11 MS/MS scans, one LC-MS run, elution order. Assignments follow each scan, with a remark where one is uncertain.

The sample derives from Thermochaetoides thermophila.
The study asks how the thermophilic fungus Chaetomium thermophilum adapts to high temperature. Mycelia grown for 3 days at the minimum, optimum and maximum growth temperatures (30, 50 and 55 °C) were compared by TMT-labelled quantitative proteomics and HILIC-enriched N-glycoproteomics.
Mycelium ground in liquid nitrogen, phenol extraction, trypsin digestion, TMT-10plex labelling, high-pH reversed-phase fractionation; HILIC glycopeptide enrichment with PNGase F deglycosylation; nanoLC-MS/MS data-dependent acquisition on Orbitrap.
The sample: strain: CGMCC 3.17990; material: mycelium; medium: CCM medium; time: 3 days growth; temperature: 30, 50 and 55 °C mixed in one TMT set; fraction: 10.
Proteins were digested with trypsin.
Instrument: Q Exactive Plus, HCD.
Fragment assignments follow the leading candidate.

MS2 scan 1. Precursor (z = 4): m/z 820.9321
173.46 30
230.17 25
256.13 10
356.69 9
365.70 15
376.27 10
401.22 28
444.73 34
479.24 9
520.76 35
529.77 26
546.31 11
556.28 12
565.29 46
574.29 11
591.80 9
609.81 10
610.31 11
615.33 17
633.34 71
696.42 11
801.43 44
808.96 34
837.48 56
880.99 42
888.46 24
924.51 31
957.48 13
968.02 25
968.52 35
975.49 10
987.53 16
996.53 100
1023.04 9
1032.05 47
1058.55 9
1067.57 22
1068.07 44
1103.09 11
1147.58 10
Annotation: 376.27 (y1+) | 808.96 (y9++) | 837.48 (y10++) | 880.99 (y11++) | 924.51 (y12++) | 968.02 (y13++) | 996.53 (y14++) | 1032.05 (y15++) | 1067.57 (y16++) | 1103.09 (y17++) | 546.31 (b4+) | 633.34 (b5+) | 801.43 (b7+) | 888.46 (b8+) | 975.49 (b9+) | 1147.58 (b11+) | 987.53 (y14-H2O++) | 1023.04 (y15-H2O++) | 615.33 (b5-H2O+) | 957.48 (b9-H2O+) | 256.13 (int. SPA) | 230.17 (cleaved tag) | 968.52 (y13++ iso1) | 1068.07 (y16++ iso1)
Rank 1: [TMT6plex]-ASASSPASSTAAAGSSSGPELTE[Carbamidomethyl]EQK[TMT6plex]K[TMT6plex] (doubtful, 25%); [TMT6plex]-ASASSPASSTAAAGSSSGPELTEE[Carbamidomethyl]QK[TMT6plex]K[TMT6plex] (doubtful, 25%); [TMT6plex]-ASASSPASSTAAAGSSSGPE[Carbamidomethyl]LTEEQK[TMT6plex]K[TMT6plex] (doubtful, 25%)
Measured neutral mass: 3279.699 Da

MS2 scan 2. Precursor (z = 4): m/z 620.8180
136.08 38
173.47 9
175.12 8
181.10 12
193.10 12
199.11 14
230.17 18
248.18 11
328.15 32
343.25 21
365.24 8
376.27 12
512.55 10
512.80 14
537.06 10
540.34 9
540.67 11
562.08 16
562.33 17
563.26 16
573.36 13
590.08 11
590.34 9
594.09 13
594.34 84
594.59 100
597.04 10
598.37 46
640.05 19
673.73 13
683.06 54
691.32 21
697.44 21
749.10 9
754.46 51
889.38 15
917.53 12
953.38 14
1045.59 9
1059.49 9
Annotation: 175.12 (y1+) | 563.26 (y4+) | 691.32 (y6+) | 953.38 (y8+) | 343.25 (b1+) | 598.37 (b4+) | 697.44 (b5+) | 754.46 (b6+) | 917.53 (b7+) | 1045.59 (b8+) | 889.38 (y8-CH4SO+) | 1059.49 (y10-CH4SO+) | 136.08 (Y immonium) | 230.17 (cleaved tag)
Rank 1: [TMT6plex]-IPSAVGYQPTLAVDM[Oxidation]GAMQER at M+1 (confident, 99%)
Intensity explained: 36%; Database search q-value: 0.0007; From protein: ATP synthase subunit beta (CTHT_0006240, G0RYC9); Measured neutral mass: 2479.243 Da (M+1 peak)

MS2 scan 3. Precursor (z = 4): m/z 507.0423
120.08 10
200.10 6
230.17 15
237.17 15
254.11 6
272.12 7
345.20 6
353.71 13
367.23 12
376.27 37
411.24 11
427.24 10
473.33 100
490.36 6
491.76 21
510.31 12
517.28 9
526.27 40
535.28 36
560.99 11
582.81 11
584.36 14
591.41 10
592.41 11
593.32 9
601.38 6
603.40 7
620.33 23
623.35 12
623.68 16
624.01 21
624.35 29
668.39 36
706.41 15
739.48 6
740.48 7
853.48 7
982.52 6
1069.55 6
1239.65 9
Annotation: 376.27 (y1+) | 473.33 (y2+) | 237.17 (y2++) | 601.38 (y3+) | 367.23 (b1+) | 593.32 (b3+) | 706.41 (b4+) | 353.71 (b4++) | 853.48 (b5+) | 427.24 (b5++) | 982.52 (b6+) | 491.76 (b6++) | 1069.55 (b7+) | 535.28 (b7++) | 1239.65 (b9+) | 620.33 (b9++) | 584.36 (y3-NH3+) | 526.27 (b7-H2O++) | 582.81 (b8-H2O++) | 200.10 (int. AQ) | 120.08 (F immonium) | 230.17 (cleaved tag)
Rank 1: [TMT6plex]-HPELFESLGIAQPK[TMT6plex] at M+1 (confident, 99%)
Intensity explained: 65%; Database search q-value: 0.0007; From protein: 26S proteasome regulatory subunit 8 homolog (CTHT_0007690, G0RYS1); Measured neutral mass: 2024.140 Da (M+1 peak)

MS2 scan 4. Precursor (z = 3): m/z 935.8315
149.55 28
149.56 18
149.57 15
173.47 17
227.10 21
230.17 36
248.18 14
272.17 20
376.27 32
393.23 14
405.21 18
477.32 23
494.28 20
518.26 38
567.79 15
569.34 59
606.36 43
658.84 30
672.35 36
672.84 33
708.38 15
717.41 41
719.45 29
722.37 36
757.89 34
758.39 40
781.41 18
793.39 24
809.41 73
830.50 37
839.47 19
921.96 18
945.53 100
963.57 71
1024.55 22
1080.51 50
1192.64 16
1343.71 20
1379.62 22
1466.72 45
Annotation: 376.27 (y1+) | 477.32 (y2+) | 606.36 (y3+) | 719.45 (y4+) | 963.57 (y6+) | 1192.64 (y8+) | 672.35 (b4+) | 809.41 (b5+) | 405.21 (b5++) | 518.26 (b7++) | 567.79 (b8++) | 672.84 (b10++) | 722.37 (b11++) | 757.89 (b12++) | 921.96 (b15++) | 781.41 (a5+) | 227.10 (int. PE) | 230.17 (cleaved tag) | 758.39 (b12++ iso1)
Rank 1: [TMT6plex]-NAQEHPEVE[Dehydrated]VVAVNDPFIETK[TMT6plex] (fairly confident, 85%)
Intensity explained: 50%; From protein: Glyceraldehyde-3-phosphate dehydrogenase (CTHT_0004880, G0RXZ8); Measured neutral mass: 2804.473 Da

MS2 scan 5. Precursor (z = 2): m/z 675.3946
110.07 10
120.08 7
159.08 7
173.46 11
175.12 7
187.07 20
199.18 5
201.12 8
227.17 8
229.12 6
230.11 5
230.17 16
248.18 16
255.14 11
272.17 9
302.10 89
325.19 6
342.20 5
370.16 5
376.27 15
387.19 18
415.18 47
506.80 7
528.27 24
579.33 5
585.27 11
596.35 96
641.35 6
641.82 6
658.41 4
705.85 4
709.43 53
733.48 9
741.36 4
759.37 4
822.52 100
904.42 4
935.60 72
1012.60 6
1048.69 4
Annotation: 175.12 (y1+) | 272.17 (y2+) | 596.35 (y6+) | 709.43 (y7+) | 822.52 (y8+) | 935.60 (y9+) | 1048.69 (y10+) | 187.07 (b2+) | 302.10 (b3+) | 415.18 (b4+) | 528.27 (b5+) | 641.35 (b6+) | 255.14 (y2-NH3+) | 579.33 (y6-NH3+) | 159.08 (a2+) | 387.19 (a4+) | 199.18 (int. II-CO) | 201.12 (int. DI-CO) | 227.17 (int. II) | 229.12 (int. DI) | 325.19 (int. PAGV) | 342.20 (int. DII)
Rank 1: DADIIIIPAGVPR (confident, 99%)
Intensity explained: 81%; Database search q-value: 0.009; From protein: Malate dehydrogenase (CTHT_0070260, G0SHJ7); Measured neutral mass: 1348.775 Da

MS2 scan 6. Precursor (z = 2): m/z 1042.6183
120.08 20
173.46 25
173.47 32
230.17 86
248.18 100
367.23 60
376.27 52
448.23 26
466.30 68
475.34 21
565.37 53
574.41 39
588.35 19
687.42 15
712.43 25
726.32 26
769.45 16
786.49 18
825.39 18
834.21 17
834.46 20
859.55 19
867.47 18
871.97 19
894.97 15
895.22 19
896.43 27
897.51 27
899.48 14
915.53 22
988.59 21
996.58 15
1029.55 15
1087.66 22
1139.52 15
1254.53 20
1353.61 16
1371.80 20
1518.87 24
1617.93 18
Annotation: 376.27 (y1+) | 475.34 (y2+) | 574.41 (y3+) | 859.55 (y6+) | 988.59 (y7+) | 1087.66 (y8+) | 1371.80 (y11+) | 1518.87 (y12+) | 1617.93 (y13+) | 367.23 (b1+) | 466.30 (b2+) | 565.37 (b3+) | 712.43 (b4+) | 769.45 (b5+) | 897.51 (b6+) | 996.58 (b7+) | 120.08 (F immonium) | 230.17 (cleaved tag)
Rank 1: [TMT6plex]-HVVFGQVVEGLDVVK[TMT6plex] at M+1 (confident, 99%)
Intensity explained: 54%; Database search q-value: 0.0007; From protein: Peptidyl-prolyl cis-trans isomerase (CTHT_0058210, G0SCS0); Measured neutral mass: 2083.222 Da (M+1 peak)

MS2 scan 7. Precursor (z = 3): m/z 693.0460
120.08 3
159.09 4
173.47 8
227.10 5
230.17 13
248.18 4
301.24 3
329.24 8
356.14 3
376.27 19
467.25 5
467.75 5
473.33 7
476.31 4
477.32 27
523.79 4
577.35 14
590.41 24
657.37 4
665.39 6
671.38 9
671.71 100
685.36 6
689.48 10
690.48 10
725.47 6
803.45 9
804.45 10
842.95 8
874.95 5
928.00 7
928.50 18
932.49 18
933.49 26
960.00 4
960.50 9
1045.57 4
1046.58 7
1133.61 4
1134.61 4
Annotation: none
Rank 1: none found
Measured neutral mass: 2076.116 Da

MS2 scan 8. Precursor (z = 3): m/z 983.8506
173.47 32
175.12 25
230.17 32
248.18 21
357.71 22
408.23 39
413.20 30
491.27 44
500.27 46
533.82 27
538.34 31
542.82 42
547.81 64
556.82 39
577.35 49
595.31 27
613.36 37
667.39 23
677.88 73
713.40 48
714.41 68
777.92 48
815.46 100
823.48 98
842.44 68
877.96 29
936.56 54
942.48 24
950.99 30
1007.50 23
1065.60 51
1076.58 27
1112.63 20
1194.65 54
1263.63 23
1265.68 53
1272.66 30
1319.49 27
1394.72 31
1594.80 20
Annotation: 175.12 (y1+) | 538.34 (y4+) | 667.39 (y5+) | 823.48 (y7+) | 936.56 (y8+) | 1065.60 (y9+) | 1194.65 (y10+) | 1265.68 (y11+) | 1394.72 (y12+) | 1594.80 (y14+) | 577.35 (b3+) | 714.41 (b4+) | 357.71 (b4++) | 815.46 (b5+) | 408.23 (b5++) | 500.27 (b7++) | 1112.63 (b8+) | 556.82 (b8++) | 613.36 (b9++) | 677.88 (b10++) | 713.40 (b11++) | 777.92 (b12++) | 842.44 (b13++) | 877.96 (b14++) | 942.48 (b15++) | 491.27 (b7-H2O++) | 547.81 (b8-H2O++) | 230.17 (cleaved tag)
Rank 1: [TMT6plex]-TFVHTPSIIEAEEAEEIGVEHLLR at M+1 (fairly confident, 90%)
Intensity explained: 79%; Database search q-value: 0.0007; From protein: 26S proteasome regulatory subunit-like protein (CTHT_0005020, G0RY12); Measured neutral mass: 2948.530 Da (M+1 peak)

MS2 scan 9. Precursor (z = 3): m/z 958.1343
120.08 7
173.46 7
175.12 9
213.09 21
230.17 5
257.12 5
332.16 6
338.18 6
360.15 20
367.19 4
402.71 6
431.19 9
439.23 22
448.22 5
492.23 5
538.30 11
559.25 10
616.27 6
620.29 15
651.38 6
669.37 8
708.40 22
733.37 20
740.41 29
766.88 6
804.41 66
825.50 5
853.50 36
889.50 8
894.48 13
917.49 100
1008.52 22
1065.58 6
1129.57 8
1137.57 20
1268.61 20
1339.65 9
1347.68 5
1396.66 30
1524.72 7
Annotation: 175.12 (y1+) | 338.18 (y2+) | 439.23 (y3+) | 538.30 (y4+) | 651.38 (y5+) | 708.40 (y6+) | 894.48 (y7+) | 1008.52 (y8+) | 1137.57 (y9+) | 1268.61 (y10+) | 1339.65 (y11+) | 1396.66 (y12+) | 1524.72 (y13+) | 492.23 (b2+) | 620.29 (b3+) | 733.37 (b4+) | 804.41 (b5+) | 917.49 (b6+) | 1129.57 (b8+) | 1347.68 (b10+) | 669.37 (b4-CH4SO+) | 740.41 (b5-CH4SO+) | 853.50 (b6-CH4SO+) | 1065.58 (b8-CH4SO+) | 889.50 (a6+) | 213.09 (int. PD) | 257.12 (int. AQG) | 360.15 (int. PDF) | 431.19 (int. PDFA) | 559.25 (int. PDFAQ) | 616.27 (int. PDFAQG) | 120.08 (F immonium) | 230.17 (cleaved tag)
Rank 1: [TMT6plex]-M[Oxidation]DQIAIPDFAQGAMENWGLVTYR at M+1 (confident, 99%)
Intensity explained: 94%; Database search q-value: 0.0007; From protein: Aminopeptidase (CTHT_0067310, G0SGR7); Measured neutral mass: 2871.381 Da (M+1 peak)

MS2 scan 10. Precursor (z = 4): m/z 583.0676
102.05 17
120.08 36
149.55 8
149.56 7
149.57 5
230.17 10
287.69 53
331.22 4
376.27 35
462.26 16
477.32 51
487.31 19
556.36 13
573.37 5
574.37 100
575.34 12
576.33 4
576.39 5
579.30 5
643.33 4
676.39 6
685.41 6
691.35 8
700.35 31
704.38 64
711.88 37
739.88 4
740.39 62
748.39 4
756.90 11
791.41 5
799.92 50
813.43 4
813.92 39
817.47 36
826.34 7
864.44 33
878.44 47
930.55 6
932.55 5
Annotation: 376.27 (y1+) | 477.32 (y2+) | 574.37 (y3+) | 287.69 (y3++) | 579.30 (y8++) | 643.33 (y9++) | 700.35 (y10++) | 756.90 (y11++) | 813.43 (y12++) | 331.22 (b1+) | 462.26 (b2+) | 575.34 (b3+) | 704.38 (b4+) | 817.47 (b5+) | 930.55 (b6+) | 556.36 (y3-H2O+) | 685.41 (y4-H2O+) | 691.35 (y10-H2O++) | 748.39 (y11-NH3++) | 676.39 (a4+) | 102.05 (E immonium) | 120.08 (F immonium) | 230.17 (cleaved tag)
Rank 1: [TMT6plex]-TMLELLNQLDGFEPTK[TMT6plex], carrying a sodium ion in place of a proton (+21.982 Da) at an undetermined site (fairly confident, 90%)
From protein: 26S proteasome regulatory subunit 8 homolog (CTHT_0007690, G0RYS1); Measured neutral mass: 2328.241 Da

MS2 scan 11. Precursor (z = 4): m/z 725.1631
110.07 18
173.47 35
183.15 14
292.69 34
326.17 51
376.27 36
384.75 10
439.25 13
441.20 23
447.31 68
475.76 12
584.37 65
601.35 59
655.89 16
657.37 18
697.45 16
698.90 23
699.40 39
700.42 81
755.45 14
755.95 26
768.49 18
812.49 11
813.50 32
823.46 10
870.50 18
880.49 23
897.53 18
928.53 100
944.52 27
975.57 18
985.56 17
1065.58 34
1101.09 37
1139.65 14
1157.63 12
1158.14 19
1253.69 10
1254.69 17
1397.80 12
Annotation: 376.27 (y1+) | 447.31 (y2+) | 584.37 (y3+) | 292.69 (y3++) | 697.45 (y4+) | 768.49 (y5+) | 384.75 (y5++) | 897.53 (y6+) | 1139.65 (y8+) | 698.90 (y11++) | 755.45 (y12++) | 880.49 (y14++) | 985.56 (y16++) | 657.37 (y16+++) | 823.46 (y21+++) | 601.35 (b4+) | 700.42 (b5+) | 813.50 (b6+) | 928.53 (b7+) | 326.17 (int. IDP) | 439.25 (int. IDPL) | 110.07 (H immonium) | 699.40 (y11++ iso1)
Rank 1: [TMT6plex]-SLGNVIDPLDIISGIELEALHAK[TMT6plex] and a sodium ion in place of a proton (+21.982 Da), position not fixed by the fragments (fairly confident, 90%)
From protein: Valine--tRNA ligase, mitochondrial (CTHT_0011860, G0S102); Measured neutral mass: 2896.623 Da